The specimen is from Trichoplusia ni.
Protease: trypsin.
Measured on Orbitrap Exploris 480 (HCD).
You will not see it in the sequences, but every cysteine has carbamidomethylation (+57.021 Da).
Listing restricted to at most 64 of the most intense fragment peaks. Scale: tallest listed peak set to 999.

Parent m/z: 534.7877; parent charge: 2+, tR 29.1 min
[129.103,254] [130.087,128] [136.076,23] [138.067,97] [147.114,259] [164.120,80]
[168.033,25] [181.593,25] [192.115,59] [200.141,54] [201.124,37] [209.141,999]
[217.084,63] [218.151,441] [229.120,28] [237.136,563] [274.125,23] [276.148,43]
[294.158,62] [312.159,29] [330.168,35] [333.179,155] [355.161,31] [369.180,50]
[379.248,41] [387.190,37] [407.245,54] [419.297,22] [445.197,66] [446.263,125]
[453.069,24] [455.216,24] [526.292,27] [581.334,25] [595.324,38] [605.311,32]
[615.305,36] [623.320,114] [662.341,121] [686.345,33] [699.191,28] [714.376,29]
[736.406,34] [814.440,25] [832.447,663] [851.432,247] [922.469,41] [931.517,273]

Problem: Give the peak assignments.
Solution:
m/z 147.114: y1 +K
m/z 218.151: y2 +A
m/z 333.179: y3 +D
m/z 446.263: y4 +L
m/z 662.341: y6 +SE
m/z 832.447: y8 +GL
m/z 931.517: y9 +V
m/z 237.136: b2 +HV
m/z 294.158: b3 +G
m/z 407.245: b4 +L
m/z 623.320: b6 +SE
m/z 736.406: b7 +L
m/z 851.432: b8 +D
m/z 922.469: b9 +A
m/z 129.103: y1-H2O
m/z 130.087: y1-NH3
m/z 200.141: y2-H2O
m/z 201.124: y2-NH3
m/z 814.440: y8-H2O
m/z 276.148: b3-H2O
m/z 605.311: b6-H2O
m/z 209.141: a2
m/z 379.248: a4
m/z 595.324: a6
m/z 217.084: int(SE)
m/z 229.120: int(LD)
m/z 312.159: int(LSE-H2O)
m/z 330.168: int(LSE)
m/z 387.190: int(GLSE)
m/z 445.197: int(SELD)

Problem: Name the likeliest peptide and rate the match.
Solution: HVGLSELDAK (confidence 99%)

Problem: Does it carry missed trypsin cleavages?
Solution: Zero.

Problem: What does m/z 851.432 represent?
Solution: The peak at m/z 851.432 belongs to b8, i.e. the first 8 residues (HVGLSELD), charge 1+.

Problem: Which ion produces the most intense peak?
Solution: The m/z 209.141 peak is a2, meaning the first 2 residues (HV), charge 1+, minus CO.

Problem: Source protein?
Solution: Talin-1 isoform X1 (LOC113499982, A0A7E5W6Y1), residues 296 to 305.